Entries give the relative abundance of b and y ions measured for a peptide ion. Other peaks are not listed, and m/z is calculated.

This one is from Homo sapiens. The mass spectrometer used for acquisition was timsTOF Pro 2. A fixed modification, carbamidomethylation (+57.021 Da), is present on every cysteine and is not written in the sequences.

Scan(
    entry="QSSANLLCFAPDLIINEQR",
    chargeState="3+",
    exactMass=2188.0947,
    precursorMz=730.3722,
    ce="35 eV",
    ms2=[(488.210, 44, "b5"), (546.263, 63, "y4"), (549.301, 62, "y9^2"), (584.820, 84, "y10^2"), (601.294, 75, "b6"), (658.354, 84, "y11^2"), (659.347, 11, "y5"), (772.431, 75, "y6"), (874.409, 59, "b8"), (987.509, 100, "y17^2"), (1092.514, 56, "b10"), (1097.595, 41, "y9"), (1168.632, 57, "y10")]
)

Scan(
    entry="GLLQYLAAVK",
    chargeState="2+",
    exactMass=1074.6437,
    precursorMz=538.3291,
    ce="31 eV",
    ms2=[(246.181, 38, "y2"), (317.218, 42, "y3"), (388.255, 49, "y4"), (501.340, 51, "y5"), (575.319, 44, "b5"), (664.403, 80, "y6"), (759.440, 35, "b7"), (792.461, 100, "y7"), (905.545, 38, "y8")]
)

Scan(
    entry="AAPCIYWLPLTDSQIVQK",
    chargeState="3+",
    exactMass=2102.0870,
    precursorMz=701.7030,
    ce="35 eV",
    ms2=[(374.240, 73, "y3"), (487.324, 36, "y4"), (513.249, 94, "b5"), (564.817, 62, "y10^2"), (621.359, 58, "y11^2"), (676.312, 49, "b6"), (702.414, 55, "y6"), (817.441, 100, "y7"), (862.392, 43, "b7"), (918.489, 27, "y8"), (975.476, 42, "b8"), (1031.573, 61, "y9"), (1128.626, 36, "y10")]
)

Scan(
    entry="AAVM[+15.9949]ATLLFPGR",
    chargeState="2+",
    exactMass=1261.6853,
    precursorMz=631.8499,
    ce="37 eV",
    ms2=[(242.150, 30, "b3"), (329.193, 61, "y3"), (389.185, 65, "b4"), (460.222, 46, "b5"), (476.262, 60, "y4"), (561.270, 29, "b6"), (589.346, 67, "y5"), (674.354, 40, "b7"), (702.430, 35, "y6"), (787.438, 30, "b8"), (803.477, 100, "y7"), (874.515, 57, "y8"), (1021.550, 29, "y9")]
)

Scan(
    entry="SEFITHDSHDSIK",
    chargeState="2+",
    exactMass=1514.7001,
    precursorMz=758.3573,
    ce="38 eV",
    ms2=[(217.082, 100, "b2"), (364.150, 73, "b3"), (578.282, 83, "b5"), (801.374, 65, "y7"), (938.433, 93, "y8"), (1039.480, 80, "y9")]
)

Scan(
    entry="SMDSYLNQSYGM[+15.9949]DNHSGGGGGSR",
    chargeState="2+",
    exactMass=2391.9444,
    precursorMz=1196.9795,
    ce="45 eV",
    ms2=[(547.258, 38, "y7"), (584.202, 93, "b5"), (634.290, 100, "y8"), (697.286, 60, "b6"), (771.349, 86, "y9"), (1026.420, 48, "b9"), (1204.476, 48, "y13")]
)

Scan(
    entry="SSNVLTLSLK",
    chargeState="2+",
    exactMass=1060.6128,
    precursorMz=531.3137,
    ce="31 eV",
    ms2=[(289.114, 26, "b3"), (347.229, 34, "y3"), (388.183, 20, "b4"), (460.313, 30, "y4"), (561.361, 41, "y5"), (674.445, 100, "y6"), (773.513, 37, "y7"), (802.430, 14, "b8"), (887.556, 58, "y8"), (915.515, 11, "b9"), (974.588, 13, "y9")]
)

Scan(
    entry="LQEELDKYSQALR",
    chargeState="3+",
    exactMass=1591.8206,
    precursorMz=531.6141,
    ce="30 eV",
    ms2=[(242.150, 16, "b2"), (359.240, 17, "y3"), (487.299, 19, "y4"), (500.235, 17, "b4"), (510.256, 37, "b8^2"), (547.304, 44, "y9^2"), (574.331, 31, "y5"), (611.825, 24, "y10^2"), (613.319, 37, "b5"), (653.320, 16, "b11^2"), (676.346, 100, "y11^2"), (728.346, 14, "b6"), (737.394, 46, "y6"), (740.376, 28, "y12^2"), (865.489, 19, "y7"), (980.516, 35, "y8"), (1093.600, 30, "y9"), (1222.643, 11, "y10")]
)

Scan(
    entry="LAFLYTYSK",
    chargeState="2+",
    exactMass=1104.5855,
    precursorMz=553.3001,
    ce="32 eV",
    ms2=[(332.197, 60, "b3"), (498.256, 50, "y4"), (661.319, 91, "y5"), (774.403, 96, "y6"), (921.472, 49, "y7"), (959.487, 59, "b8"), (992.509, 100, "y8")]
)

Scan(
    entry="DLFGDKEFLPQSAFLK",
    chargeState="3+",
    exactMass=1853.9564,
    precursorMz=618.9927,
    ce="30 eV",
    ms2=[(395.727, 95, "y7^2"), (452.269, 87, "y8^2"), (478.302, 24, "y4"), (565.334, 51, "y5"), (676.330, 36, "b6"), (693.393, 28, "y6"), (740.396, 48, "y13^2"), (790.446, 47, "y7"), (805.373, 9, "b7"), (813.930, 100, "y14^2"), (903.530, 5, "y8"), (952.441, 41, "b8"), (1050.598, 23, "y9"), (1065.525, 49, "b9"), (1179.641, 21, "y10")]
)

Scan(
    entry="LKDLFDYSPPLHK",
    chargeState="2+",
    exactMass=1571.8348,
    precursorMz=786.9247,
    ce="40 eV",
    ms2=[(357.213, 67, "b3"), (470.297, 43, "b4"), (494.309, 42, "y4"), (591.361, 100, "y5"), (617.366, 77, "b5"), (678.393, 56, "y6"), (732.393, 58, "b6"), (841.457, 61, "y7"), (956.484, 33, "y8"), (982.488, 67, "b8"), (1103.552, 60, "y9"), (1216.636, 44, "y10"), (1289.678, 46, "b11"), (1331.663, 68, "y11"), (1426.737, 29, "b12")]
)

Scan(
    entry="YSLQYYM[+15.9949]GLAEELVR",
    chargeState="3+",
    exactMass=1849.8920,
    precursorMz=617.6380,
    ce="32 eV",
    ms2=[(251.103, 39, "b2"), (274.187, 23, "y2"), (358.701, 24, "y6^2"), (387.271, 24, "y3"), (492.245, 37, "b4"), (516.314, 51, "y4"), (517.271, 8, "y9^2"), (598.803, 60, "y10^2"), (645.357, 100, "y5"), (655.309, 40, "b5"), (680.334, 24, "y11^2"), (716.394, 95, "y6"), (744.364, 18, "y12^2"), (818.372, 36, "b6"), (829.478, 30, "y7"), (886.499, 57, "y8"), (965.407, 18, "b7"), (1022.429, 38, "b8"), (1033.535, 16, "y9"), (1196.598, 35, "y10")]
)

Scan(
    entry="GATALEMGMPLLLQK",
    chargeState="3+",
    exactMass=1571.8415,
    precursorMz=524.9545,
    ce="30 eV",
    ms2=[(356.242, 33, "y6^2"), (388.255, 47, "y3"), (501.340, 46, "y4"), (543.277, 31, "b6"), (614.424, 27, "y5"), (672.375, 31, "y12^2"), (711.476, 100, "y6"), (731.339, 35, "b8"), (899.538, 24, "y8"), (1030.579, 12, "y9")]
)